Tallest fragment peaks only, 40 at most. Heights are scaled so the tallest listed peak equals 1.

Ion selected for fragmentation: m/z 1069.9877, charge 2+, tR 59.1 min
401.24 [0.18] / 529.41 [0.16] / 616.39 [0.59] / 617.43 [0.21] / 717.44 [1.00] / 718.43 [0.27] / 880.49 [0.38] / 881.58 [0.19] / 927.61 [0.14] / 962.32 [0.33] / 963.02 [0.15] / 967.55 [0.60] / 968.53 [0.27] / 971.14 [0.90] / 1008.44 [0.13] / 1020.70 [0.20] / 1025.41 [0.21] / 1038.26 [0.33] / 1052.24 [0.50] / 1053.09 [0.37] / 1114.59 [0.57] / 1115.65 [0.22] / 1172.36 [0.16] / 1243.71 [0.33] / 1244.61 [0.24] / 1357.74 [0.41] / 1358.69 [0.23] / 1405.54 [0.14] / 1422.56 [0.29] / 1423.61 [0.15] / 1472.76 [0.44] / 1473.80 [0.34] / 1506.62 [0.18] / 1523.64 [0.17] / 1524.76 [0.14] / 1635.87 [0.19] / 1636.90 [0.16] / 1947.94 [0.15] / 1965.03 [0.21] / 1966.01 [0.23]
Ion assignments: 401.24 y3; 529.41 y4; 616.39 y5; 717.44 y6; 880.49 y7; 967.55 y8; 1114.59 y9; 1243.71 y10; 1357.74 y11; 1472.76 y12; 1635.87 y13; 927.61 y14++; 971.14 y15++; 1020.70 y16++; 1025.41 b8; 1172.36 b9; 1422.56 b11; 1523.64 b12; 1965.03 b16; 1008.44 b8-NH3; 1405.54 b11-NH3; 1506.62 b12-NH3; 1947.94 b16-NH3; 617.43 y5 iso1; 718.43 y6 iso1; 881.58 y7 iso1; 968.53 y8 iso1; 1115.65 y9 iso1; 1244.61 y10 iso1; 1358.69 y11 iso1; 1423.61 b11 iso1; 1473.80 y12 iso1; 1524.76 b12 iso1; 1636.90 y13 iso1; 1966.01 b16 iso1
Leading candidate: VVSW(diox)YDNEM(ox)SYTSQLIR, probability 90%
Mods: dioxidation on W4 and oxidation on M9; Theoretical neutral mass: 2137.9626 Da; Precursor mass error: -0.8 ppm; Species: Clostridioides difficile; Observed mass: 2137.961 Da

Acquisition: Sample source (organism): Clostridioides difficile 630. Cytosolic protein from sonicated cells, 14N sample mixed 1:1 with 15N heavy standard, SDS-PAGE with 10 gel slices, in-gel trypsin digestion, iRT peptides; nanoLC C18 80 min gradient, LTQ Orbitrap Velos Pro, top-20 DDA. Proteins were digested with trypsin. Note that the data were acquired on LTQ Orbitrap Velos with CID fragmentation. The fragment scans are low resolution (about ±0.5 m/z).